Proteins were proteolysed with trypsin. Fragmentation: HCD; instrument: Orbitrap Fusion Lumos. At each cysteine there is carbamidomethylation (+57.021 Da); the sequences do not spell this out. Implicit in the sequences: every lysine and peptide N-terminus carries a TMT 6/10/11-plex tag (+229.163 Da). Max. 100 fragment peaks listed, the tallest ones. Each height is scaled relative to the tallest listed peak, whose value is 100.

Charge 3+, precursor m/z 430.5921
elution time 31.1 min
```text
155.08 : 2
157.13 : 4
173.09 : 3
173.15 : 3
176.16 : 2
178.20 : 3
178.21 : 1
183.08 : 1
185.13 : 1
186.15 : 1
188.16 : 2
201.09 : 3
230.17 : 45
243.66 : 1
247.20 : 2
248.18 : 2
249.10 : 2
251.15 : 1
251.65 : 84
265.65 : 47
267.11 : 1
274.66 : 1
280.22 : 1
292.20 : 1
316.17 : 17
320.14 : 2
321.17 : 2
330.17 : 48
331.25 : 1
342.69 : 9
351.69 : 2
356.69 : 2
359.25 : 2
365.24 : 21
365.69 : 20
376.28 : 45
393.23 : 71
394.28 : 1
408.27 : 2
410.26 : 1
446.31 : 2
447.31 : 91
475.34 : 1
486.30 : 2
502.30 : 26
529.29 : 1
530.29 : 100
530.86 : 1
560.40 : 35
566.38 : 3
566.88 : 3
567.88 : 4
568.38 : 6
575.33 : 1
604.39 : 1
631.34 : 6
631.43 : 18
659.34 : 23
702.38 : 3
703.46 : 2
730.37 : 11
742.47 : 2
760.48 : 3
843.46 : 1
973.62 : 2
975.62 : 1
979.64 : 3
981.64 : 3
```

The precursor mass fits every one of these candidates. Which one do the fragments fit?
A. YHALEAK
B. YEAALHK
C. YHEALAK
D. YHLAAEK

Choice C, YHEALAK. Matched b and y ions per candidate: 7 for A, 2 for B, 13 for C and 5 for D.

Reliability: almost certain
Peak labels:
ion	m/z
internal-AL-CO	157.13
internal-EA-CO	173.09
internal-EA-H2O	183.08
internal-AL	185.13
internal-EA	201.09
intact tag	230.17
internal-HE-H2O	249.10
b2(2+)	265.65
internal-HE	267.11
b3-H2O(2+)	321.17
b3(2+)	330.17
b4-H2O(2+)	356.69
y1-NH3	359.25
a1	365.24
b4(2+)	365.69
y1	376.28
b1	393.23
y2	447.31
a2	502.30
b2	530.29
y3	560.40
a3	631.34
y4	631.43
b3	659.34
a4	702.38
b4	730.37
y5-H2O	742.47
y5	760.48
b5	843.46